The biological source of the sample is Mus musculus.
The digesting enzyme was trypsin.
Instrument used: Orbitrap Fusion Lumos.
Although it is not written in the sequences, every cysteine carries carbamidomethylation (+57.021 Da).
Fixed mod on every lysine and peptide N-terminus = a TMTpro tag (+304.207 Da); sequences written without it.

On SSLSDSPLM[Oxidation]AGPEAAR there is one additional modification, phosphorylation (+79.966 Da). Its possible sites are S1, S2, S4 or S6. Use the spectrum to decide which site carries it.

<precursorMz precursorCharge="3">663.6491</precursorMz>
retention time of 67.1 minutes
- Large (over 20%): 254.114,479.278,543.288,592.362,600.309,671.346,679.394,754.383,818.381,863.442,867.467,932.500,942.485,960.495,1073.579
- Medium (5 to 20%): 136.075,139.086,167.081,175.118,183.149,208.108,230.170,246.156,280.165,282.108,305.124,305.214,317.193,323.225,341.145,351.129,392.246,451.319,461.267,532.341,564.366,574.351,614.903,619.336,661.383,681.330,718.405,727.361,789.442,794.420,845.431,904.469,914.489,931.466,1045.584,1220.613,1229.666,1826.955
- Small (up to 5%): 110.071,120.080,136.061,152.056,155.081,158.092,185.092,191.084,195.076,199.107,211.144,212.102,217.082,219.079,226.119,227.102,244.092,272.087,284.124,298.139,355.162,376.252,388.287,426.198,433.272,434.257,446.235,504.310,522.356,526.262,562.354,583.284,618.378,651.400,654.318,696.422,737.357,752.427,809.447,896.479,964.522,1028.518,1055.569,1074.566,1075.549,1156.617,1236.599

Fits S6, not S4: b_4 at 679.394 and b_5 at 794.420. On the basis of b_2 at 479.278, b_3 at 592.362 and b_4 at 679.394, the site that fits is S6, not S2. Fits S6, not S1: b_2 at 479.278, b_3 at 592.362 and b_4 at 679.394. The modification is on S6: SSLSDS[Phospho]PLM[Oxidation]AGPEAAR.

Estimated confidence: almost certain, 99%
Annotation:
  155.081 int(GP)
  158.092 y_1-17
  175.118 y_1
  183.149 int(PL-28)
  191.084 int(M[Oxidation]A-28)
  199.107 int(PE-28)
  211.144 int(PL)
  219.079 int(M[Oxidation]A)
  226.119 int(AGP)
  227.102 int(PE)
  246.156 y_2
  284.124 int(GPE)
  298.139 int(PEA)
  305.214 intact tag
  317.193 y_3
  355.162 int(AGPE)
  392.246 b_1
  446.235 y_4
  461.267 b_2-18
  479.278 b_2
  526.262 y_5-17
  543.288 y_5
  564.366 a_3
  574.351 b_3-18
  583.284 y_6-17
  592.362 b_3
  600.309 y_6
  651.400 a_4
  654.318 y_7-17
  661.383 b_4-18
  671.346 y_7
  679.394 b_4
  754.383 y_8-64
  794.420 b_5
  818.381 y_8
  863.442 b_6-98
  867.467 y_9-64
  931.466 y_9
  960.495 b_7-98
  964.522 y_10-64
  1028.518 y_10
  1073.579 b_8-98
  1220.613 b_9-98